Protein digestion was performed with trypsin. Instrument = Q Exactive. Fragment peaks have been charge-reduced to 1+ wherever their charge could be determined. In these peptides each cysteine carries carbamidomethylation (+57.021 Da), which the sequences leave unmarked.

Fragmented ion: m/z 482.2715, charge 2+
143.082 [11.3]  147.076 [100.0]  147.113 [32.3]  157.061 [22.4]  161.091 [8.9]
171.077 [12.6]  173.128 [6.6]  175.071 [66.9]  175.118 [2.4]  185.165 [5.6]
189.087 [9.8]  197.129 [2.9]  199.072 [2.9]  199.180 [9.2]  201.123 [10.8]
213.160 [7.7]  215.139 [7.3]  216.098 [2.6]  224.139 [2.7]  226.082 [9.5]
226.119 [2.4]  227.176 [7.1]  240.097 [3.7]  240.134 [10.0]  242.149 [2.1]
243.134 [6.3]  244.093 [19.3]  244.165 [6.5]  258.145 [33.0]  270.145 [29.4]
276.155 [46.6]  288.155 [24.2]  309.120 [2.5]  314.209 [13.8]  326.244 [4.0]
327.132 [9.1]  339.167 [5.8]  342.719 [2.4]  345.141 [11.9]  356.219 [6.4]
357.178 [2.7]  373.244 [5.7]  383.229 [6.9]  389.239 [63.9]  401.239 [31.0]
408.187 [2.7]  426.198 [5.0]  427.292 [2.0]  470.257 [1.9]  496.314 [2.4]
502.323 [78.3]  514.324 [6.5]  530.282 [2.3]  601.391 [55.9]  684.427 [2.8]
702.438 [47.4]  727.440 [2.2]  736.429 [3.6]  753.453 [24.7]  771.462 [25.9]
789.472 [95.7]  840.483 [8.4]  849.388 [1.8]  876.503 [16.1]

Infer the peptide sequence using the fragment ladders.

The neutral mass calculated from the precursor m/z 482.2715 and charge 2+ is 962.528 Da.

Series: y; read from: C-terminus; start: water plus a proton (19.018):
y1 147.113: +128.095 = K
y2 276.155: +129.042 = E
y3 389.239: +113.084 = L/I
y4 502.323: +113.084 = L/I
y5 601.391: +99.068 = V
y6 702.438: +101.047 = T
y7 789.472: +87.034 = S
y8 876.503: +87.031 = S
How far from the last y ion to MH+? 87.03 = S

The spectrum matches SSSTVIIEK, whose calculated mass is 962.528 Da. The masses do not tell L from I, so that choice is not read from the ladders.

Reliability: 99%
Assignments: a2 (147.076), y1 (147.113), b2-H2O (157.061), int. ST-CO (161.091), int. ST-H2O (171.077), int. TV-CO (173.128), b2 (175.071), int. VI-CO (185.165), int. ST (189.087), int. II-CO (199.180), int. TV (201.123), int. VI (213.160), int. IE-CO (215.139), int. II (227.176), int. IE (243.134), b3-H2O (244.093), y2-H2O (258.145), int. STV-H2O (270.145), y2 (276.155), int. STV (288.155), int. TVI (314.209), int. VII (326.244), y6-H2O++ (342.719), b4-H2O (345.141), int. IIE (356.219), y3 (389.239), int. STVI (401.239), int. TVII (427.292), y4 (502.323), y5 (601.391), y6-H2O (684.427), y6 (702.438), y7-H2O (771.462), y7 (789.472), y8 (876.503)